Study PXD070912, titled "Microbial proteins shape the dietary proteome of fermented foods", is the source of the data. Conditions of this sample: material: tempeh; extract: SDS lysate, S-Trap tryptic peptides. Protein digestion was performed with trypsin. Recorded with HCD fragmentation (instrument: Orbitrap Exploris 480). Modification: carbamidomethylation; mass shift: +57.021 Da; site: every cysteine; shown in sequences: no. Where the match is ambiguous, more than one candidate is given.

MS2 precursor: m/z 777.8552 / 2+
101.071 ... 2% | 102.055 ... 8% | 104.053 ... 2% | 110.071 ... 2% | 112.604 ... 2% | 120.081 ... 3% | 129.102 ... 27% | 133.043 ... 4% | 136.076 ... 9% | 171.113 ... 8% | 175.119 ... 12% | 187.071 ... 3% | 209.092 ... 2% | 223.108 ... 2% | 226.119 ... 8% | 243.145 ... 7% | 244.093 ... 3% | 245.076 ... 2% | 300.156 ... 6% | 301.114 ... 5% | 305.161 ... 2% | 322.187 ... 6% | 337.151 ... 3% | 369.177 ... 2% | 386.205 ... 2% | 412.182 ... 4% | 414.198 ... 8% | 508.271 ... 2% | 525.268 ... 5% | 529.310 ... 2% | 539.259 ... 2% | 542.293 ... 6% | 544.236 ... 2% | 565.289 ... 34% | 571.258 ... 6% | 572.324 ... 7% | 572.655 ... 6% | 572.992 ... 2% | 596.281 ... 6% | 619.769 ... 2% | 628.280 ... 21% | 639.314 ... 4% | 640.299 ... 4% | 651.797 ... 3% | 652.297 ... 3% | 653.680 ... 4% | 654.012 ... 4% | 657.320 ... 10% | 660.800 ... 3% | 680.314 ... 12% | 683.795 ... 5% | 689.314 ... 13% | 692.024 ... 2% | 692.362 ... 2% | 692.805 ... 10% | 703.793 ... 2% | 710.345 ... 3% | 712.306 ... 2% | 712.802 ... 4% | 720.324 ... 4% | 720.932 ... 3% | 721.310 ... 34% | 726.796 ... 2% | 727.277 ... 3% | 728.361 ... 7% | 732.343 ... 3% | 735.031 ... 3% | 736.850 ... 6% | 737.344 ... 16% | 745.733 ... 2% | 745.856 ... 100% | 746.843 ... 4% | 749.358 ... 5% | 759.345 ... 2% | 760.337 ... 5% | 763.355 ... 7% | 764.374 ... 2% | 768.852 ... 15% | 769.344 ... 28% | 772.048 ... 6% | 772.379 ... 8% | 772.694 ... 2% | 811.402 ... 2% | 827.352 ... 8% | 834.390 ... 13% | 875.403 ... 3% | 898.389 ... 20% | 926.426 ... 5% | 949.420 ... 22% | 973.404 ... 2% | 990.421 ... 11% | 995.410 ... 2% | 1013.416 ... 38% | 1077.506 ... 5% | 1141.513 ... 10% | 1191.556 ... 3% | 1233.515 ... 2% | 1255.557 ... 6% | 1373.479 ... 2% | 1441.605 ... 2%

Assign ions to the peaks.
Imm-E at 102.055, Imm-M at 104.053, Imm-F at 120.081, b(2) at 171.113, y(1) at 175.119, int GE at 187.071, int NK at 243.145, int EN at 244.093, b(3) at 300.156, int GEN at 301.114, y(2)-NH3 at 305.161, y(2) at 322.187, a(4) at 386.205, b(4) at 414.198, y(3) at 508.271, b(5)-NH3 at 525.268, y(9)-CH4SO++ at 539.259, b(5) at 542.293, y(4) at 565.289, y(9)++ at 571.258, y(10)-CH4SO++ at 596.281, y(10)-NH3++ at 619.769, y(10)++ at 628.280, b(6)-H2O at 639.314, b(6)-NH3 at 640.299, b(6) at 657.320, y(11)-CH4SO++ at 660.800, y(5) at 680.314, y(11)-H2O++ at 683.795, y(12)-CH4SO++ at 689.314, y(11)++ at 692.805, b(7)-H2O at 710.345, y(12)-H2O++ at 712.306, y(12)-NH3++ at 712.802, y(12)++ at 721.310, b(7) at 728.361, precursor-CH4SO++ at 745.856, y(6)-CH4SO at 763.355, precursor-H2O++ at 768.852, precursor-NH3++ at 769.344, y(6) at 827.352, y(7)-CH4SO at 834.390, y(7) at 898.389, b(9)-CH4SO at 926.426, y(8)-CH4SO at 949.420, b(9) at 990.421, y(8)-H2O at 995.410, y(8) at 1013.416, y(9)-CH4SO at 1077.506, y(9) at 1141.513, y(10)-CH4SO at 1191.556, b(11) at 1233.515, y(10) at 1255.557, y(12) at 1441.605

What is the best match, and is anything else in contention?
IGENKDAM(+15.99)DGWFR
Est. probability: 99%
Other contenders: n/a

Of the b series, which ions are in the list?
b2, b3, b4, b5, b6, b7, b9 and b11.

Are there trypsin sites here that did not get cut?
Yes, 1: after K5.

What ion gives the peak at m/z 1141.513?
Peak at m/z 1141.513, assigned y(9): the last 9 residues (KDAMDGWFR), charge 1+.

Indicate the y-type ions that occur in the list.
y1, y2, y3, y4, y5, y6, y7, y8, y9, y10, y11 and y12.